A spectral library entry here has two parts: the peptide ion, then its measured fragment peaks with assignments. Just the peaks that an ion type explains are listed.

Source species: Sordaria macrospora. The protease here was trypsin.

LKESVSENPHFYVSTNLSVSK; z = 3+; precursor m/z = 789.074
216.135 4 y2-H2O
234.144 27 y2
235.119 7 internal PH
242.186 27 b2
333.214 6 y3
371.229 18 b3
420.244 12 y4
557.326 4 b5
748.409 6 y7
835.455 25 y8
887.437 7 b8
904.944 6 y16++
934.523 23 y9
1008.486 6 b18-NH3++
1097.584 47 y10
1244.651 32 y11
1381.698 17 y12
1431.670 8 b12
1478.762 40 y13
1907.937 16 y17
1994.978 42 y18
2106.018 38 y19-H2O
2124.022 100 y19
Reliability: 99%

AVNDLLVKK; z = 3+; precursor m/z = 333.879
72.081 100 imm(V)
84.081 22 imm(K-NH3)
86.097 56 imm(L/I)
87.056 9 imm(N)
129.102 34 y1-H2O
130.086 9 y1-NH3
143.118 77 a2
147.113 19 y1
171.112 15 b2
201.123 81 internal DL-CO
202.082 7 internal ND-CO
227.174 5 internal LL
229.118 7 internal DL
230.077 21 internal ND
275.207 17 y2
343.160 10 internal NDL
374.276 16 y3
487.361 20 y4
600.441 16 y5
715.469 13 y6
Reliability: 99%

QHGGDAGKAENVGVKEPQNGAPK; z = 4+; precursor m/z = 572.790
186.124 9 internal GK
226.119 6 internal PQ
226.155 16 y2-H2O
244.166 62 y2
248.114 18 b2-H2O
249.098 44 b2-NH3
266.126 5 b2
306.120 5 b3-NH3
340.162 4 internal PQN
372.228 5 y4
468.218 11 internal PQNGA
477.183 18 b5-H2O
478.170 27 b5-NH3
486.270 11 y5
548.219 4 b6-H2O
549.209 11 b6-NH3
605.241 10 b7-H2O
606.234 15 b7-NH3
614.324 5 y6
623.256 8 b7
711.379 100 y7
725.361 6 y14-NH3++
733.338 5 b8-H2O
769.393 6 y15++
822.408 9 y8-H2O
840.422 26 y8
968.523 18 y9
1124.602 19 y11
1302.618 9 b14-H2O
Reliability: 99%

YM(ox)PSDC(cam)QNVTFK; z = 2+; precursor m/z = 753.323
129.102 4 y1-H2O
136.076 37 imm(Y)
147.113 5 y1
247.108 5 b2-CH4SO
294.181 5 y2
311.105 23 b2
395.228 11 y3
598.276 17 y10++
608.341 7 y5
702.255 8 internal PSDC(cam)QN
736.401 3 y6
896.428 11 y7
1011.461 11 y8
1098.493 12 y9
1177.515 6 y10-H2O
1195.544 100 y10
Reliability: 99%

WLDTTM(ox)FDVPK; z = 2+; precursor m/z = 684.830
120.079 7 imm(F)
147.113 10 y1
159.092 70 imm(W)
244.165 69 y2
272.175 100 a2
300.171 14 b2
343.233 15 y3
410.138 8 internal M(ox)FD
511.186 6 internal TM(ox)FD
605.328 7 y5
752.361 9 y6
789.410 5 y7-CH4SO
853.408 7 y7
890.460 10 y8-CH4SO
954.459 11 y8
1005.486 43 y9-CH4SO
1069.484 49 y9
1182.569 12 y10
Reliability: 99%